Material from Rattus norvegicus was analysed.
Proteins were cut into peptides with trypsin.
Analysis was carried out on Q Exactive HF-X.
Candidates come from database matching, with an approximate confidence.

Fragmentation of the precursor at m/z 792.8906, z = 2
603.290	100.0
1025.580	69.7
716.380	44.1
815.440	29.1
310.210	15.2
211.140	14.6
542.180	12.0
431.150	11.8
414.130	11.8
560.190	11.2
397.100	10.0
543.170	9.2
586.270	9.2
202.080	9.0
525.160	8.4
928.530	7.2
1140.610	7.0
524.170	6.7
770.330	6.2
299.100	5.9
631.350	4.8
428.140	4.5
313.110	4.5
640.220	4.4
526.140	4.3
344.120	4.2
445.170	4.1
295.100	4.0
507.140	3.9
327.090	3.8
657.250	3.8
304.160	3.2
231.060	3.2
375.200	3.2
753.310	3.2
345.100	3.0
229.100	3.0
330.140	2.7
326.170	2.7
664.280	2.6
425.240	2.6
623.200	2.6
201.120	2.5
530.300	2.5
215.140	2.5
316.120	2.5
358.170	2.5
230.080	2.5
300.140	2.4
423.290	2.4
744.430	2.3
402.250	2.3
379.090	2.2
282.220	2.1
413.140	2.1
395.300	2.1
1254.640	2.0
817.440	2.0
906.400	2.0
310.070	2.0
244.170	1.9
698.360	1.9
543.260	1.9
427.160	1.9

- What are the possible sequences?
  [Acetyl]-SSNNDPIVIPMAER, high

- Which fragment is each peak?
  202.080 → SN internal
229.100 → PM internal
300.140 → PMA internal
304.160 → y2
310.210 → PIV internal
313.110 → b3-H2O
326.170 → DPI internal
344.120 → NND internal
358.170 → y3-NH3
375.200 → y3
425.240 → DPIV internal
427.160 → b4-H2O
428.140 → b4-NH3
431.150 → SNND internal
445.170 → b4
542.180 → b5-H2O
543.170 → b5-NH3
560.190 → b5
586.270 → y5-NH3
603.290 → y5
640.220 → b6-NH3
657.250 → b6
698.360 → y6-H2O
716.380 → y6
753.310 → b7-NH3
770.330 → b7
815.440 → y7
928.530 → y8
1025.580 → y9
1140.610 → y10
1254.640 → y11

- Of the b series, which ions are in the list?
  b4, b5, b6 and b7.

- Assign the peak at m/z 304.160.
  m/z 304.160 is labelled y2, which refers to the last 2 residues (ER), charge 1+.

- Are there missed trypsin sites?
  No, none.

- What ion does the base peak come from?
  The ion at m/z 603.290 is y5, corresponding to the last 5 residues (PMAER), charge 1+.